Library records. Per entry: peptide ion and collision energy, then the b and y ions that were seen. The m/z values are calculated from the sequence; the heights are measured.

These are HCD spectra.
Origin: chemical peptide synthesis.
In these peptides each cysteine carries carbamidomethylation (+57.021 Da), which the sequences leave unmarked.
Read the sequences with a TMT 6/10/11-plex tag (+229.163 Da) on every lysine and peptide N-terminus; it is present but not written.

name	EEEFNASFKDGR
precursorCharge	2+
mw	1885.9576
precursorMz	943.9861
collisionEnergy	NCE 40
175.119;13 [y1] / 232.140;100 [y2] / 347.167;11 [y3]
359.213;23 [b1] / 488.255;23 [b2] / 617.298;24 [b3]
635.841;3 [y9^2] / 700.362;2 [y10^2] / 704.425;3 [y4]
764.366;12 [b4] / 770.906;3 [b9^2] / 828.419;7 [b10^2]
851.494;3 [y5] / 856.930;2 [b11^2] / 878.409;18 [b5]
938.526;5 [y6] / 949.446;10 [b6] / 1009.563;5 [y7]
1036.479;8 [b7] / 1123.606;5 [y8] / 1183.547;4 [b8]
1270.674;8 [y9] / 1399.717;4 [y10] / 1528.759;3 [y11]
1655.832;3 [b10] / 1712.853;5 [b11]

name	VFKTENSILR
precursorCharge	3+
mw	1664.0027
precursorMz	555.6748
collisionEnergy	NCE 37
175.119;100 [y1] / 288.203;8 [y2] / 329.239;21 [b1]
401.287;4 [y3] / 417.286;8 [b3^2] / 467.810;8 [b4^2]
476.307;8 [b2] / 488.319;12 [y4] / 532.331;29 [b5^2]
589.353;50 [b6^2] / 595.359;4 [y8^2] / 602.362;17 [y5]
632.869;75 [b7^2] / 668.893;33 [y9^2] / 689.411;25 [b8^2]
731.405;8 [y6] / 745.953;25 [b9^2] / 832.452;12 [y7]
1336.779;12 [y9]

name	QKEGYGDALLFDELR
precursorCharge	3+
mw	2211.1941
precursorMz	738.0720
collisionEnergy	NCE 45
120.081;34 [imm F] / 175.119;71 [y1] / 288.203;51 [y2]
358.229;17 [b1] / 417.246;41 [y3] / 422.768;8 [b3^2]
451.279;8 [b4^2] / 532.273;5 [y4] / 532.811;5 [b5^2]
561.321;4 [b6^2] / 618.835;100 [b7^2] / 654.353;31 [b8^2]
679.341;7 [y5] / 710.895;9 [b9^2] / 792.425;7 [y6]
844.529;3 [b3] / 898.485;3 [b12^2] / 905.509;5 [y7]
976.546;23 [y8] / 1091.573;3 [y9] / 1148.595;3 [y10]
1236.662;9 [b7] / 1307.700;3 [b8] / 1368.679;4 [y12]

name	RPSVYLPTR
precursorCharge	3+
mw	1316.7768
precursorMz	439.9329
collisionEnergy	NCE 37
175.119;83 [y1] / 187.113;9 [y3^2] / 193.639;15 [b1^2]
276.167;8 [y2] / 285.682;13 [b3^2] / 335.216;13 [b4^2]
373.219;100 [y3] / 386.271;6 [b1] / 416.748;90 [b5^2]
466.764;4 [y8^2] / 473.290;81 [b6^2] / 486.303;36 [y4]
521.816;9 [b7^2] / 570.356;2 [b3] / 572.340;12 [b8^2]
649.367;51 [y5] / 669.424;9 [b4] / 748.435;9 [y6]
832.488;27 [b5] / 835.467;7 [y7] / 932.520;26 [y8]
945.572;12 [b6]

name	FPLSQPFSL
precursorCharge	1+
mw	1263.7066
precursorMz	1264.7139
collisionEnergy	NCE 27
377.239;32 [b1] / 463.255;13 [y4] / 474.291;3 [b2]
587.375;20 [b3] / 591.314;3 [y5] / 674.407;24 [b4]
678.346;1 [y6] / 802.466;100 [b5] / 888.483;51 [y8]
899.519;2 [b6] / 1046.587;12 [b7] / 1133.619;13 [b8]

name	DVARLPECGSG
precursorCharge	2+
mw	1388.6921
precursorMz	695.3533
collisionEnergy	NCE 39
163.071;22 [y2] / 220.093;7 [y3] / 345.197;100 [b1]
380.123;42 [y4] / 392.748;6 [b5^2] / 441.274;7 [b6^2]
444.266;43 [b2] / 505.795;42 [b7^2] / 509.166;3 [y5]
515.303;42 [b3] / 585.811;12 [b8^2] / 606.219;64 [y6]
614.321;12 [b9^2] / 657.837;12 [b10^2] / 671.404;12 [b4]
719.303;15 [y7] / 784.488;4 [b5] / 875.404;7 [y8]
946.441;18 [y9] / 1010.583;4 [b7] / 1045.510;76 [y10]

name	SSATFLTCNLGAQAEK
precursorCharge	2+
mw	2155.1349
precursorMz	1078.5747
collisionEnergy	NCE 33
317.202;30 [b1] / 376.276;93 [y1] / 404.234;33 [b2]
475.271;51 [b3] / 505.318;45 [y2] / 576.319;85 [b4]
704.414;41 [y4] / 723.387;88 [b5] / 775.451;31 [y5]
832.473;100 [y6] / 836.472;81 [b6] / 937.519;44 [b7]
945.557;30 [y7] / 1059.600;30 [y8] / 1097.550;16 [b8]
1211.593;33 [b9] / 1219.630;39 [y9] / 1320.678;53 [y10]
1324.677;24 [b10] / 1381.698;15 [b11] / 1433.762;24 [y11]
1452.735;12 [b12] / 1580.794;21 [b13] / 1651.831;3 [b14]
1681.878;7 [y13] / 1780.874;3 [b15]